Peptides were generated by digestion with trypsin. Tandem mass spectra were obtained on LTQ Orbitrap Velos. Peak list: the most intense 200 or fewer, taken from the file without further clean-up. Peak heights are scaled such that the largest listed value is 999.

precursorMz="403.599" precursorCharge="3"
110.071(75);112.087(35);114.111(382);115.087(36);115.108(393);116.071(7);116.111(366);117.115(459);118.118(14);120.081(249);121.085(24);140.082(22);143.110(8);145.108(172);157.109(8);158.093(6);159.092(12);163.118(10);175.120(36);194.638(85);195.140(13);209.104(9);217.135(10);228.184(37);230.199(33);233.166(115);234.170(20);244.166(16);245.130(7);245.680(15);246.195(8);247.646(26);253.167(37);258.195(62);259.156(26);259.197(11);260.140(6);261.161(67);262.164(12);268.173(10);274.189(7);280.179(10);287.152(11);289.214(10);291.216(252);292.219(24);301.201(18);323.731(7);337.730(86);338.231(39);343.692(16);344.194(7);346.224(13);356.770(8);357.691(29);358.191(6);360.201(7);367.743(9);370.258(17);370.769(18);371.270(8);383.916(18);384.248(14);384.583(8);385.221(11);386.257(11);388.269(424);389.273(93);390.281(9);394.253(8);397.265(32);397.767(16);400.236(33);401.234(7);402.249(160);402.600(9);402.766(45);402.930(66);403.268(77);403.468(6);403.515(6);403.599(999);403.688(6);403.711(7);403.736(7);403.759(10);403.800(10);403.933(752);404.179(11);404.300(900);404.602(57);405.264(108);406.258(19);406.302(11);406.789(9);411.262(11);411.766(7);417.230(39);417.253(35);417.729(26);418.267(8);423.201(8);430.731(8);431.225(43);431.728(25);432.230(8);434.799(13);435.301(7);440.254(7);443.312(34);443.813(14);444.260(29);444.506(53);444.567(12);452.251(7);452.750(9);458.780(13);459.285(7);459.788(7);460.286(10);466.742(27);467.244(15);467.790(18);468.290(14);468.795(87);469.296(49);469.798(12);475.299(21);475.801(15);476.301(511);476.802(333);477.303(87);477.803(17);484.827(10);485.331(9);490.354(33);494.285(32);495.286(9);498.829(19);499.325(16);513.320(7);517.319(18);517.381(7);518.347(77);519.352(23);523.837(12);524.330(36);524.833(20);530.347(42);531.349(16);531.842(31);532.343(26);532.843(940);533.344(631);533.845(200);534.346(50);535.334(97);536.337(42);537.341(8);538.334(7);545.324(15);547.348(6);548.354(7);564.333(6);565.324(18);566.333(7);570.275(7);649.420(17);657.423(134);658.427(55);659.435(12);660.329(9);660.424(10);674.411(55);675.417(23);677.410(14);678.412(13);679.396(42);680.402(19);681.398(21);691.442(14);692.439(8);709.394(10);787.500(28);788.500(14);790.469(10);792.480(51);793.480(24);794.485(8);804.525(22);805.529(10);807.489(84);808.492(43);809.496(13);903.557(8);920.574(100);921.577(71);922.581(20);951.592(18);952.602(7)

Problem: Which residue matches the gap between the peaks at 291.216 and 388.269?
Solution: Here the gap is 97.053, a match for proline (P) with its residue mass of 97.053.

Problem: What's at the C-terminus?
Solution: Lysine, symbol K.

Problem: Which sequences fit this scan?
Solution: [+144.1021]-IFIRFPK[+144.1021] (prob. 0.99)

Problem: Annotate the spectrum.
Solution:
  403.599 prec+++
  476.301 y6++
  117.115 reporter
  388.269 y2
  115.108 reporter
  114.111 reporter
  116.111 reporter
  476.802 y6++ iso1
  291.216 y1
  120.081 immonium F
  145.108 intact tag
  657.423 b4-NH3
  233.166 FI-CO internal
  405.264 b2
  535.334 y3
  389.273 y2 iso1
  477.303 y6++ iso2
  337.730 b4++
  194.638 y2++
  518.347 b3
  261.161 FI internal
  258.195 b1
  674.411 y4-NH3
  658.427 b4-NH3 iso1
  536.337 y3 iso1
  338.231 b4++ iso1
  112.087 immonium R-NH3
  230.199 a1
  490.354 a3
  787.500 y5-NH3
  292.219 y1 iso1
  121.085 immonium F iso1
  519.352 b3 iso1
  675.417 y4-NH3 iso1
  804.525 y5
  234.170 FI-CO internal iso1
  951.592 y6
  467.790 y6-NH3++
  477.803 y6++ iso3
  370.258 y2-H2O
  118.118 reporter iso1
  788.500 y5-NH3 iso1
  468.290 y6-NH3++ iso1
  691.442 y4
  195.140 y2++ iso1
  346.224 y4++
  262.164 FI internal iso1
  659.435 b4-NH3 iso2
  411.262 b5++
  259.197 b1 iso1
  217.135 FP-CO internal
  805.529 y5 iso1
  268.173 y3++
  390.281 y2 iso2
  394.253 y5-NH3++
  537.341 y3 iso2
  692.439 y4 iso1
  411.766 b5++ iso1
  401.234 RFP internal
  274.189 y1-NH3
  952.602 y6 iso1
  245.130 FP internal
  564.333 FIRF internal